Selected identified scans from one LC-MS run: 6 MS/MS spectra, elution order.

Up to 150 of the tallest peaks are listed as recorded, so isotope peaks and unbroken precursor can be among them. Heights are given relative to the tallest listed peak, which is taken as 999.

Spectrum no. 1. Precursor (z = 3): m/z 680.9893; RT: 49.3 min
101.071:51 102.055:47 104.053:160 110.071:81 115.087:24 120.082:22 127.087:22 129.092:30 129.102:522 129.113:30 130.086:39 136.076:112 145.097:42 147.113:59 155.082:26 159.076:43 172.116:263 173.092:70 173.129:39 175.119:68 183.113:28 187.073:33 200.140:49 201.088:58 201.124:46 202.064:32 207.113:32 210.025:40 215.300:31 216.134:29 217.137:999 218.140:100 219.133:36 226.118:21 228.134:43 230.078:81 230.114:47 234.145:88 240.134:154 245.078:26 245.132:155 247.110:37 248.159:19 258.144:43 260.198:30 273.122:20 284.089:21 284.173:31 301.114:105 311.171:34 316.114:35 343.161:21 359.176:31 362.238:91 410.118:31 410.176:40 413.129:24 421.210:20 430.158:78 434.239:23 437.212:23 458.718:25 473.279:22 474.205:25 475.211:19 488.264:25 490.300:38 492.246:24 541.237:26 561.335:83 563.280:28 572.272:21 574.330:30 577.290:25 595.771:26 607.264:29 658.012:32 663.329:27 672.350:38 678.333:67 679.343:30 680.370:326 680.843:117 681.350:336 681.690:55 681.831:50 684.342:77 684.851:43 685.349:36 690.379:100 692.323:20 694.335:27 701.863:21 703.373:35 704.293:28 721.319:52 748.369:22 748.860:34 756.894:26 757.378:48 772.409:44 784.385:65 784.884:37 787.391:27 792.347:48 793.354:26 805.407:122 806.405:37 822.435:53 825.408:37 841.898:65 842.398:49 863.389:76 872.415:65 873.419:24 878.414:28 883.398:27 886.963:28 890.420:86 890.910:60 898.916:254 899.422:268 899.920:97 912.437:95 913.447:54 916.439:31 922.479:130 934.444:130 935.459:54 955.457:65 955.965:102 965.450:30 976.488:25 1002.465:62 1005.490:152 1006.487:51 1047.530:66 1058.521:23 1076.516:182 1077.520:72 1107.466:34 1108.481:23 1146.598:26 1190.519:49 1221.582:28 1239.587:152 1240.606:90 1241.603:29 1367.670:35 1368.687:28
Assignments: 147.113 y1 +K, 234.145 y2 +S, 362.238 y3 +K, 490.300 y4 +Q, 561.335 y5 +A, 690.379 y6 +E, 805.407 y7 +D, 934.444 y8 +E, 1005.490 y9 +A, 1076.516 y10 +A, 1239.587 y11 +Y, 1367.670 y12 +K, 684.342 y12^2, 748.860 y13^2 +E, 784.385 y14^2 +A, 841.898 y15^2 +D, 898.916 y16^2 +N, 955.457 y17^2 +I, 245.132 b2 +MI, 359.176 b3 +N, 474.205 b4 +D, 965.450 b8, 129.102 y1-H2O, 130.086 y1-NH3, 216.134 y2-H2O, 473.279 y4-NH3, 787.391 y7-H2O, 916.439 y8-H2O, 458.718 y8-H2O^2, 1058.521 y10-H2O, 1221.582 y11-H2O, 217.137 a2, 159.076 internal DA-CO, 173.092 internal AE-CO, 187.073 internal DA, 200.140 internal IN-CO, 201.088 internal AE, 228.134 internal IN, 230.078 internal ND, 240.134 internal EK-H2O, 245.078 internal ED, 258.144 internal EK, 301.114 internal NDA, 316.114 internal DAE, 343.161 internal IND, 421.210 internal EKY, 430.158 internal NDAE, 434.239 internal KYAA, 492.246 internal AEKY, 101.071 imm Q, 102.055 imm E, 104.053 imm M, 136.076 imm Y, 218.140 a2+i, 784.884 y14^2+i, 806.405 y7+i, 842.398 y15^2+i, 899.422 y16^2+i, 899.920 y16^2+2i, 955.965 y17^2+i, 1006.487 y9+i, 1077.520 y10+i
Best match: MINDAEKYAAEDEAQKSK
Estimated probability: 0.99
Competing matches: none in contention
PTMs: none
Mass error: -0.4 ppm
Protein: Uncharacterized protein (DPMN_156142, A0A9D4FP92)
Location: 601-618
Stretches of unproven order: none

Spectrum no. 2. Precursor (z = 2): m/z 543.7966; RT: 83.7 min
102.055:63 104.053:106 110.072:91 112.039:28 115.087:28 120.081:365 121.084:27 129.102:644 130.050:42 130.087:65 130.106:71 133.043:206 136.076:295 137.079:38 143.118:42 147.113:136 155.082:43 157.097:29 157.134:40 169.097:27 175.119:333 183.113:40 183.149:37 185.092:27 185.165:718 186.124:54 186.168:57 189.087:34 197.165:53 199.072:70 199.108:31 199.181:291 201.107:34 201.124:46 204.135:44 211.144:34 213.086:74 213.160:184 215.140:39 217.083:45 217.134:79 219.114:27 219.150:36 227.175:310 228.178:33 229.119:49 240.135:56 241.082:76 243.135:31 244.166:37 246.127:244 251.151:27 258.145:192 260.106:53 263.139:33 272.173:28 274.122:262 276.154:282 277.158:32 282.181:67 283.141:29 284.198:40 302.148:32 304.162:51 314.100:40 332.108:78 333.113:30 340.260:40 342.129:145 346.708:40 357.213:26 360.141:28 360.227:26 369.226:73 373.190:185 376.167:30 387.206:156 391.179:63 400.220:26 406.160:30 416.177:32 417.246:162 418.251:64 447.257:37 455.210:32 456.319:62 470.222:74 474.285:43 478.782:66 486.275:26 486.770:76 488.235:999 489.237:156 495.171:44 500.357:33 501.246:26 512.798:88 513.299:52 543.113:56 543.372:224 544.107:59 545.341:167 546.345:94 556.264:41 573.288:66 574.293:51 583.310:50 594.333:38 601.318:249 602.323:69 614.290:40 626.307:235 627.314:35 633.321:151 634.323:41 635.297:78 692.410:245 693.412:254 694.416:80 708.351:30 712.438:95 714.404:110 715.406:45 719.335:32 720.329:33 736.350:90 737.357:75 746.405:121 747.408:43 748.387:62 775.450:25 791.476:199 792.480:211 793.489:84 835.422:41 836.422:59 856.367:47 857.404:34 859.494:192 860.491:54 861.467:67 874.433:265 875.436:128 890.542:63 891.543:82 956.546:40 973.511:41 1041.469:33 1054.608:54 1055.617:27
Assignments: 147.113 y1 +K, 276.154 y2 +E, 391.179 y3 +D, 488.235 y4 +P, 601.318 y5 +L, 714.404 y6 +L, 874.433 y7 +C(cam), 213.160 b2 +LV, 373.190 b3 +C(cam), 486.275 b4 +L, 129.102 y1-H2O, 130.087 y1-NH3, 258.145 y2-H2O, 470.222 y4-H2O, 583.310 y5-H2O, 857.404 y7-NH3, 185.165 a2, 342.129 internal PDE, 387.206 internal C(cam)LL, 455.210 internal LPDE, 102.055 imm E, 133.043 imm C(cam), 130.106 y1-H2O+i, 186.168 a2+i, 277.158 y2+i, 489.237 y4+i, 602.323 y5+i, 715.406 y6+i, 875.436 y7+i
Best match: LVC(cam)LLPDEK
Estimated probability: 0.99
Competing matches: none in contention
PTMs: carbamidomethylation on C3
Mass error: -0.4 ppm
Protein: Glutathione reductase (DPMN_140831, A0A9D4GC94)
Location: 405-413
Stretches of unproven order: L1-V2

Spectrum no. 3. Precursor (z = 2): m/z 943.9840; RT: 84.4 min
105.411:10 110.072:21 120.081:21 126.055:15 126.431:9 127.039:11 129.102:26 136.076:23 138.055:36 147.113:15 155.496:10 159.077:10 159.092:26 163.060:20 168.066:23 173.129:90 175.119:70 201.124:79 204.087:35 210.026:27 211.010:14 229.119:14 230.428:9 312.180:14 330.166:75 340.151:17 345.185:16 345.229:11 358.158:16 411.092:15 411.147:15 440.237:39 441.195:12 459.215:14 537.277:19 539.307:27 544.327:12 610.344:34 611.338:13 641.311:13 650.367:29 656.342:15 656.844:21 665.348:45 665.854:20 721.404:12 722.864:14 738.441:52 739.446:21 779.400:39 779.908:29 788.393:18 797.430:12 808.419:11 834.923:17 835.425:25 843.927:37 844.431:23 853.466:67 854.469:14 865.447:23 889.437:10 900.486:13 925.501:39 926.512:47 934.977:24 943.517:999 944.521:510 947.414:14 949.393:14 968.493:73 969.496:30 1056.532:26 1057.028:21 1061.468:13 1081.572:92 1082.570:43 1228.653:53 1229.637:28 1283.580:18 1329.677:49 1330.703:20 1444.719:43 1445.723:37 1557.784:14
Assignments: 175.119 y1 +R, 312.180 y2 +H, 440.237 y3 +Q, 539.307 y4 +V, 610.344 y5 +A, 738.441 y6 +K, 853.466 y7 +D, 968.493 y8 +D, 1081.572 y9 +L, 1228.653 y10 +F, 1329.677 y11 +T, 665.348 y11^2, 1444.719 y12 +D, 722.864 y12^2, 1557.784 y13 +L, 779.400 y13^2, 843.927 y14^2 +E, 201.124 b2 +TV, 330.166 b3 +E, 788.393 b14^2, 721.404 y6-NH3, 656.342 y11-H2O^2, 656.844 y11-NH3^2, 834.923 y14-H2O^2, 835.425 y14-NH3^2, 641.311 b6-H2O, 173.129 a2, 934.977 p-H2O^2, 229.119 internal VE, 340.151 internal ELD-H2O, 358.158 internal ELD, 110.072 imm H, 120.081 imm F, 665.854 y11^2+i, 739.446 y6+i, 779.908 y13^2+i, 844.431 y14^2+i, 854.469 y7+i, 969.496 y8+i, 1082.570 y9+i, 1445.723 y12+i
Best match: TVELDTFLDDKAVQHR
Estimated probability: 0.99
Competing matches: none in contention
PTMs: none
Mass error: +0.0 ppm
Stretches of unproven order: T1-V2

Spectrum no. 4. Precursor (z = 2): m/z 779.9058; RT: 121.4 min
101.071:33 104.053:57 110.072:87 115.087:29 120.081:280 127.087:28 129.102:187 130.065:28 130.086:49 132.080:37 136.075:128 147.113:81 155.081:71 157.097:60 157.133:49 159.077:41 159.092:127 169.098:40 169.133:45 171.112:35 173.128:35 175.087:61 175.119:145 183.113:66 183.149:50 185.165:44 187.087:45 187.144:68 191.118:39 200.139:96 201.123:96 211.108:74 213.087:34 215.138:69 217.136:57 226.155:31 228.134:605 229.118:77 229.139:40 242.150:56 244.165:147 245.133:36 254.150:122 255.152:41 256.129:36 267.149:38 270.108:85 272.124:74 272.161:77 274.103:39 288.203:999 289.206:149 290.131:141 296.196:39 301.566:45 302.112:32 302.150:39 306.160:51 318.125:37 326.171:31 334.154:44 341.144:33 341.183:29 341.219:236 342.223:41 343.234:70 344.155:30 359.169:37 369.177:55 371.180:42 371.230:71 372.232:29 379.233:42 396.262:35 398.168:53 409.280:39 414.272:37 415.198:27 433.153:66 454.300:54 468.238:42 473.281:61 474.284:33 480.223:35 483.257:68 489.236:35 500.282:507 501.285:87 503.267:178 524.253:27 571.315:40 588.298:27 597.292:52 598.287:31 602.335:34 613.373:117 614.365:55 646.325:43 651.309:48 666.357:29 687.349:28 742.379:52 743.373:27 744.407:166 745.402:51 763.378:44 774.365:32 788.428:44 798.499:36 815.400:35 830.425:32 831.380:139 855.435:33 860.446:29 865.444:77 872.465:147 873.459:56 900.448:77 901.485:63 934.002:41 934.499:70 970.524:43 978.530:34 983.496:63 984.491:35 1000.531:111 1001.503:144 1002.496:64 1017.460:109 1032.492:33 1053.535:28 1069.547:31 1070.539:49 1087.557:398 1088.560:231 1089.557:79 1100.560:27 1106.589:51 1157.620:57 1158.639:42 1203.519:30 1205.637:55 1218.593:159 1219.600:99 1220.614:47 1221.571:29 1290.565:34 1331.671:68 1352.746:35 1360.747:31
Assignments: 175.119 y1 +R, 288.203 y2 +L, 500.282 y4 +PD, 613.373 y5 +I, 744.407 y6 +M, 872.465 y7 +Q, 1000.531 y8 +Q, 1087.557 y9 +S, 1218.593 y10 +M, 1331.671 y11 +L, 228.134 b2 +LN, 341.219 b3 +L, 687.349 b6 +MSQ, 815.400 b7 +Q, 483.257 y4-NH3, 855.435 y7-NH3, 983.496 y8-NH3, 1069.547 y9-H2O, 1070.539 y9-NH3, 211.108 b2-NH3, 200.139 a2, 201.123 internal DL-CO, 213.087 internal PD, 217.136 internal LM-CO, 229.118 internal DL, 245.133 internal LM, 326.171 internal IPD, 344.155 internal SQQ, 101.071 imm Q, 104.053 imm M, 229.139 b2+i, 289.206 y2+i, 342.223 b3+i, 501.285 y4+i, 984.491 y8-NH3+i, 1088.560 y9+i, 1089.557 y9+2i, 1219.600 y10+i, 1220.614 y10+2i
Best match: LNLMSQQMIPDLR
Estimated probability: 0.99
Competing matches: none in contention
PTMs: none
Mass error: -2.4 ppm
Protein: V-type proton ATPase subunit E (DPMN_054015, A0A9D4HSQ5)
Location: 202-214
Stretches of unproven order: L1-N2, P10-D11

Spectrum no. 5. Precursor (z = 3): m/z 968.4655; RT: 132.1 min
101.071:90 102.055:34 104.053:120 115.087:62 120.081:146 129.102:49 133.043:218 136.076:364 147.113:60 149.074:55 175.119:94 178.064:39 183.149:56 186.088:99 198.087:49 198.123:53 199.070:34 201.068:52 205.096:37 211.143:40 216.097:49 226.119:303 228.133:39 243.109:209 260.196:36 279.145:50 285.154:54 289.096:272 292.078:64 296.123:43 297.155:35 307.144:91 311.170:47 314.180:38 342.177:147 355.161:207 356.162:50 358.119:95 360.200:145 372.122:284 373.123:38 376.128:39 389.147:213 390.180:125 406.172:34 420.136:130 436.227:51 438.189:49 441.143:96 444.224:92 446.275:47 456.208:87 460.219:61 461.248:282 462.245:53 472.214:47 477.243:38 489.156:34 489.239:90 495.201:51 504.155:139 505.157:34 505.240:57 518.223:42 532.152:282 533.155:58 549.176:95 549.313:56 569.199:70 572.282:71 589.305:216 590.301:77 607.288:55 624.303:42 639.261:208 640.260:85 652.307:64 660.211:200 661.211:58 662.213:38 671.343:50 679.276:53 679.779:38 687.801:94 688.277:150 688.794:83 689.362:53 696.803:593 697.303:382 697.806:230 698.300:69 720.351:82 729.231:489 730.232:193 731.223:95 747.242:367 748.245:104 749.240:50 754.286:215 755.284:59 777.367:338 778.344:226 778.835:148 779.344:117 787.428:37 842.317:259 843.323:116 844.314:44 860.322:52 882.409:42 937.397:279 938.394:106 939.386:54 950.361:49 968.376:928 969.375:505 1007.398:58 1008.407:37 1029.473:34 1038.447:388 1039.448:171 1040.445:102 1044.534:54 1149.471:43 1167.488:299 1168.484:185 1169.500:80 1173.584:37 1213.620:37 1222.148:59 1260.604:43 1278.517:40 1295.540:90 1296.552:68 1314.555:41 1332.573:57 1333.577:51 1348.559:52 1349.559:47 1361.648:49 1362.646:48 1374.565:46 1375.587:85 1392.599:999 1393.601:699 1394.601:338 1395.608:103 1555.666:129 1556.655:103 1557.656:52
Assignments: 147.113 y1 +K, 260.196 y2 +L, 446.275 y3 +W, 787.428 y6 +VNQ, 1044.534 y8 +EQ, 1173.584 y9 +E, 1260.604 y10 +S, 1361.648 y11 +T, 186.088 b2 +AN, 436.227 b4 +IH, 549.313 b5 +I, 882.409 b8 +MSD, 1029.473 b9 +F, 1332.573 b12 +SES, 129.102 y1-H2O, 671.343 y5-NH3, 1314.555 b12-H2O, 101.071 imm Q, 102.055 imm E, 104.053 imm M, 120.081 imm F, 1333.577 b12+i, 1362.646 y11+i
Best match: ANIHIMSDFSESPITSEEQVNQWLK
Estimated probability: 0.90
Competing matches: none in contention
PTMs: none
Mass error: -2.1 ppm
Protein: DUF1907 domain-containing protein (DPMN_014888, A0A9D4NAI6)
Location: 197-221
Stretches of unproven order: A1-N2, I3-H4, M6-D8, S10-S12, P13-I14, E18-Q19, V20-Q22

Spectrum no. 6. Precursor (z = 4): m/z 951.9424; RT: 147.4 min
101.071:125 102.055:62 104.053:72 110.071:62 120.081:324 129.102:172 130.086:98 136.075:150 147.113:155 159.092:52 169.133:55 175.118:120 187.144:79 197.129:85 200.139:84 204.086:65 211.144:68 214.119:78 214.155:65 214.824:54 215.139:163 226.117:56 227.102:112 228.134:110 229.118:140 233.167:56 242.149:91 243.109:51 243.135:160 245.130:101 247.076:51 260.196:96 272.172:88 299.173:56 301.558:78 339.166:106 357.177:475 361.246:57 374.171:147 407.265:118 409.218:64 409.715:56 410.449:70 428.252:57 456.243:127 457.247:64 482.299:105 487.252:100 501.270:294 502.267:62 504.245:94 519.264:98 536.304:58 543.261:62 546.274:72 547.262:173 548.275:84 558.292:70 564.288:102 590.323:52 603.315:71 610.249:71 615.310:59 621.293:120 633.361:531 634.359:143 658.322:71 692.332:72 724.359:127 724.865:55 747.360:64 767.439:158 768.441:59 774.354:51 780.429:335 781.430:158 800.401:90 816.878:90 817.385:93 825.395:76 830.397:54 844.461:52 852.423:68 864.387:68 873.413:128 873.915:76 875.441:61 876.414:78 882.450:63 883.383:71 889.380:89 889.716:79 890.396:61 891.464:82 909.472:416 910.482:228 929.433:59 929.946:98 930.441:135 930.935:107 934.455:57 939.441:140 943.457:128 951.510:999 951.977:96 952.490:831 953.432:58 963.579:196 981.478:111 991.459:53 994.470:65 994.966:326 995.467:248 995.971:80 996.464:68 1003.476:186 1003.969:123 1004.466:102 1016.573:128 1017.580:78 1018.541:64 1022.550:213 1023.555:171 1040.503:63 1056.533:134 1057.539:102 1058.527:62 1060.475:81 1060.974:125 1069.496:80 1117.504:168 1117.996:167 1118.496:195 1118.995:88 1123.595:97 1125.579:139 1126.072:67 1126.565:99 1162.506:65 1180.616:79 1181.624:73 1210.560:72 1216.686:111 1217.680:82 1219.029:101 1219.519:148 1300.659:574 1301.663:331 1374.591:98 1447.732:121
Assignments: 147.113 y1 +K, 260.196 y2 +I, 407.265 y3 +F, 536.304 y4 +E, 633.361 y5 +P, 780.429 y6 +F, 909.472 y7 +E, 1022.550 y8 +I, 1123.595 y9 +T, 1180.616 y10 +G, 242.149 b2 +QL, 299.173 b3 +G, 564.288 b5 +QH, 825.395 b14^2, 1003.476 b17^2 +INE, 129.102 y1-H2O, 130.086 y1-NH3, 891.464 y7-H2O, 1069.496 y19-H2O^2, 409.218 b4-H2O, 546.274 b5-H2O, 547.262 b5-NH3, 1117.504 b10-NH3, 816.878 b14-NH3^2, 873.413 b15-NH3^2, 929.946 b16-H2O^2, 930.441 b16-NH3^2, 994.470 b17-H2O^2, 994.966 b17-NH3^2, 1060.475 b18-NH3^2, 1219.029 b21-NH3^2, 101.071 a1, 214.155 a2, 339.166 internal INE-H2O, 357.177 internal INE, 374.171 internal EFP, 487.252 internal IEFP, 102.055 imm E, 104.053 imm M, 110.071 imm H, 120.081 imm F, 781.430 y6+i, 817.385 b14-NH3^2+i, 873.915 b15-NH3^2+i, 910.482 y7+i, 930.935 b16-NH3^2+i, 995.467 b17-NH3^2+i, 995.971 b17-NH3^2+2i, 1003.969 b17^2+i, 1004.466 b17^2+2i, 1023.555 y8+i, 1060.974 b18-NH3^2+i, 1181.624 y10+i
Best match: QLGQHPTNEELRDMINEMDSDGNGTIEFPEFIK
Estimated probability: 0.90
Competing matches: none in contention
PTMs: none
Mass error: -0.1 ppm
Stretches of unproven order: Q1-L2, Q4-H5, P6-M14, I15-E17, M18-N23

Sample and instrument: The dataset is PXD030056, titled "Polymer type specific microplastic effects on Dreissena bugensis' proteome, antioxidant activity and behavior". The material is from Dreissena rostriformis bugensis. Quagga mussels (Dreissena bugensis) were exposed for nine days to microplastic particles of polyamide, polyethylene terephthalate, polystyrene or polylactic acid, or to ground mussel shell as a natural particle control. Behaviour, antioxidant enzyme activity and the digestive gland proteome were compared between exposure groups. Conditions of this sample: material: digestive gland. Protease for the digest: trypsin. Spectra from Q Exactive HF-X.